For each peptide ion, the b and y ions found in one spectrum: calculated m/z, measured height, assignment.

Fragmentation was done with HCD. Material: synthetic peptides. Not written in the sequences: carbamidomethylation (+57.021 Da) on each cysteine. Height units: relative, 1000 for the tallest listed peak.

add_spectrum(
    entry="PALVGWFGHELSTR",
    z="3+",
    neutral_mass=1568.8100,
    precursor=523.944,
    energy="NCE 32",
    masses=[169.097, 175.119, 276.167, 282.181, 363.199, 371.696, 381.250, 400.206, 438.271, 473.741, 476.283, 483.253, 547.775, 566.780, 595.291, 605.325, 624.350, 644.825, 701.367, 736.886, 742.384, 799.406, 828.440, 946.474, 1132.553, 1189.575, 1288.643],
    heights=[920, 90, 40, 490, 150, 240, 70, 190, 30, 340, 280, 20, 30, 190, 1000, 420, 40, 650, 390, 310, 240, 640, 20, 510, 60, 250, 40],
    label=["b2", "y1", "y2", "b3", "y3", "y6(2+)", "b4", "y7(2+)", "b5", "y8(2+)", "y4", "b9(2+)", "b10(2+)", "y9(2+)", "y10(2+)", "y5", "b6", "y11(2+)", "y12(2+)", "y13(2+)", "y6", "y7", "b8", "y8", "y9", "y10", "y11"]
)

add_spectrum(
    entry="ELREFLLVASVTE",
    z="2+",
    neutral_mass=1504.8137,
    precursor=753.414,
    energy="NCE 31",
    masses=[148.060, 249.108, 348.177, 394.719, 399.235, 435.209, 451.261, 500.795, 506.246, 536.313, 579.830, 675.346, 679.888, 788.430, 901.514, 1000.583, 1071.620, 1158.652, 1257.720],
    heights=[140, 1000, 60, 50, 50, 30, 200, 290, 50, 90, 30, 60, 110, 190, 780, 380, 280, 310, 310],
    label=["y1", "y2", "y3", "b6(2+)", "b3", "y4", "b7(2+)", "b8(2+)", "y5", "b9(2+)", "b10(2+)", "b5", "b12(2+)", "b6", "b7", "b8", "b9", "b10", "b11"]
)

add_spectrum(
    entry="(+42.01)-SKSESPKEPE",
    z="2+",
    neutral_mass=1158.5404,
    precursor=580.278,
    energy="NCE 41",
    masses=[148.060, 245.113, 258.145, 345.177, 374.156, 474.219, 502.251, 561.251, 599.304, 658.304, 686.336, 786.399, 902.410, 915.442],
    heights=[80, 1000, 40, 50, 10, 30, 20, 40, 60, 120, 20, 30, 20, 30],
    label=["y1", "y2", "b2", "b3", "y3", "b4", "y4", "b5", "y5", "b6", "y6", "b7", "y8", "b8"]
)

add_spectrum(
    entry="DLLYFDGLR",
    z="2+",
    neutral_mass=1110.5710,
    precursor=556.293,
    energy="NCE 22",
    masses=[175.119, 229.118, 342.202, 345.224, 385.695, 442.237, 460.251, 505.266, 607.320, 652.334, 770.383, 883.467],
    heights=[20, 690, 500, 70, 30, 240, 140, 110, 620, 30, 1000, 400],
    label=["y1", "b2", "b3", "y3", "y6(2+)", "y7(2+)", "y4", "b4", "y5", "b5", "y6", "y7"]
)

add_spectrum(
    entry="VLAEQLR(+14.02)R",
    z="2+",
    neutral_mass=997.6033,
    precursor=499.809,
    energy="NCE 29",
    masses=[175.119, 213.160, 284.197, 293.693, 345.236, 358.214, 393.733, 413.239, 450.275, 586.378, 715.421, 786.458, 824.499, 899.542],
    heights=[1000, 700, 180, 650, 30, 60, 550, 40, 550, 110, 60, 320, 490, 40],
    label=["y1", "b2", "b3", "y4(2+)", "y2", "y5(2+)", "y6(2+)", "b4", "y7(2+)", "y4", "y5", "y6", "b7", "y7"]
)

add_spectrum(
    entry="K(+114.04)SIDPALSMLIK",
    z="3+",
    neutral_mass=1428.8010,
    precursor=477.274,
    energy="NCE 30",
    masses=[147.113, 187.144, 260.197, 279.648, 328.174, 330.177, 352.722, 373.281, 436.767, 443.261, 504.321, 558.288, 591.353, 655.341, 704.438, 726.378, 775.475, 872.527],
    heights=[250, 50, 190, 70, 90, 100, 40, 100, 260, 140, 130, 1000, 850, 280, 910, 750, 180, 160],
    label=["y1", "y3(2+)", "y2", "b4(2+)", "b5(2+)", "b2", "y6(2+)", "y3", "y8(2+)", "b3", "y4", "b4", "y5", "b5", "y6", "b6", "y7", "y8"]
)

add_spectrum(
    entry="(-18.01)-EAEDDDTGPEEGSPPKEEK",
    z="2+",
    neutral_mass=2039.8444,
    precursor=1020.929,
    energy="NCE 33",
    masses=[147.113, 183.076, 276.155, 312.119, 405.198, 427.146, 533.293, 542.173, 613.799, 630.346, 642.309, 657.200, 692.833, 727.398, 750.347, 758.247, 807.860, 814.430, 815.269, 865.374, 871.452, 929.895, 1000.495, 1041.364, 1129.537, 1170.407, 1226.590, 1283.611, 1384.659, 1499.686, 1765.703, 1894.746],
    heights=[60, 60, 90, 90, 80, 80, 50, 90, 90, 190, 120, 50, 130, 1000, 70, 180, 50, 110, 30, 30, 280, 10, 140, 10, 40, 10, 260, 300, 70, 20, 10, 10],
    label=["y1", "b2", "y2", "b3", "y3", "b4", "y4", "b5", "y11(2+)", "y5", "y12(2+)", "b6", "y13(2+)", "y6", "y14(2+)", "b7", "y15(2+)", "y7", "b8", "y16(2+)", "y8", "y17(2+)", "y9", "b10", "y10", "b11", "y11", "y12", "y13", "y14", "b17", "b18"]
)

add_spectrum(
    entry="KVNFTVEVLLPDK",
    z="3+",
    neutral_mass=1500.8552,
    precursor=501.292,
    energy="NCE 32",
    masses=[147.113, 228.171, 262.140, 295.668, 342.214, 359.193, 409.724, 472.277, 489.282, 585.361, 590.330, 684.429, 689.398, 813.472, 818.441, 912.540, 917.509, 1030.593],
    heights=[100, 10, 90, 20, 60, 1000, 10, 320, 70, 240, 180, 160, 170, 160, 230, 20, 100, 20],
    label=["y1", "b2", "y2", "b5(2+)", "b3", "y3", "b7(2+)", "y4", "b4", "y5", "b5", "y6", "b6", "y7", "b7", "y8", "b8", "b9"]
)